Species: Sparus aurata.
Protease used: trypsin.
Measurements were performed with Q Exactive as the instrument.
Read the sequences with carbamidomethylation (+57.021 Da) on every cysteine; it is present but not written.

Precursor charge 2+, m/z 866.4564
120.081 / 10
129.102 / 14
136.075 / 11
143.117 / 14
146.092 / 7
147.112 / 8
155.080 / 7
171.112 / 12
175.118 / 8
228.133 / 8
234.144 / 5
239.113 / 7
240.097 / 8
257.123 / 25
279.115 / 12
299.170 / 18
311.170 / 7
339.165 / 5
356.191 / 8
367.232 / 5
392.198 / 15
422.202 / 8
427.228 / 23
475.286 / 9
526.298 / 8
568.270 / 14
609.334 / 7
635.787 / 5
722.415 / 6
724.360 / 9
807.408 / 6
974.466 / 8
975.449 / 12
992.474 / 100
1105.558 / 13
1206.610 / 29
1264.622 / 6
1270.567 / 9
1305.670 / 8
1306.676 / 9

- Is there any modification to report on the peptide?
  No modifications to list.

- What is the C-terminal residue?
  Lysine, written K.

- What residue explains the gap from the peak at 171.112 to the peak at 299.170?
  Subtraction gives 128.058, which matches the residue mass of glutamine (Q) (128.059).

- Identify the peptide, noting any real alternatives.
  {"AVQQVTLPGNGVGYSNK": 0.99}

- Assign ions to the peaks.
  y1 147.11 | y5 568.27 | y7 724.36 | y10 992.47 | y11 1105.56 | y12 1206.61 | y13 1305.67 | b2 171.11 | b3 299.17 | b4 427.23 | b5 526.30 | y1-H2O 129.10 | y10-H2O 974.47 | y10-NH3 975.45 | b6-H2O 609.33 | b7-H2O 722.42 | a2 143.12 | int. PG 155.08 | int. VQ 228.13 | int. QQ 257.12 | int. VQQ 356.19 | imm Y 136.08 | y13 isotope 1306.68

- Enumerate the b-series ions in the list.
  b2, b3, b4 and b5.